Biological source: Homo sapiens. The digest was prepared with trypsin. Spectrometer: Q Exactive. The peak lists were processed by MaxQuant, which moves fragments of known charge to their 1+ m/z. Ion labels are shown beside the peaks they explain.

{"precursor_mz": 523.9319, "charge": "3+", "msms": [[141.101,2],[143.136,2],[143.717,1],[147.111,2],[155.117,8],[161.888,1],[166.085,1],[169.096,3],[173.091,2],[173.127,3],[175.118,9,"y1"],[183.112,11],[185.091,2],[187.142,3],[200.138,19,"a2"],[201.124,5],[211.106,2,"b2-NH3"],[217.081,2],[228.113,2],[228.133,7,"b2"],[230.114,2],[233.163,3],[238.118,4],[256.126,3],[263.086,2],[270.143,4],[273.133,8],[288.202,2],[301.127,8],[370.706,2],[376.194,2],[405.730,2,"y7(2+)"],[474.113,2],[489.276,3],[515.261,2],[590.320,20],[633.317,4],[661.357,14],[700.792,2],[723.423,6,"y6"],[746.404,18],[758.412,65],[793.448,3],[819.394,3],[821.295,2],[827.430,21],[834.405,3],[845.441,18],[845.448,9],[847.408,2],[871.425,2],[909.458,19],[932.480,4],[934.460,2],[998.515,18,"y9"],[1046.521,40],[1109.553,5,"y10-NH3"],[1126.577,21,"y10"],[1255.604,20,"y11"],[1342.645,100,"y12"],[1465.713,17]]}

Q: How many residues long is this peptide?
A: A total of 14 residues.

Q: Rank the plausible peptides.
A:
1) NLSEQGMSPPRPTR: 99%

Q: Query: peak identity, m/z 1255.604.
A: mz=1255.604; ion=y11; description=the last 11 residues (EQGMSPPRPTR), charge 1+

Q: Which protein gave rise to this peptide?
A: Cullin-9 (CUL9, Q8IWT3), residues 322 to 335.

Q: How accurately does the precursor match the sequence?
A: The error is +0.6 ppm, given a calculated m/z of 523.9316.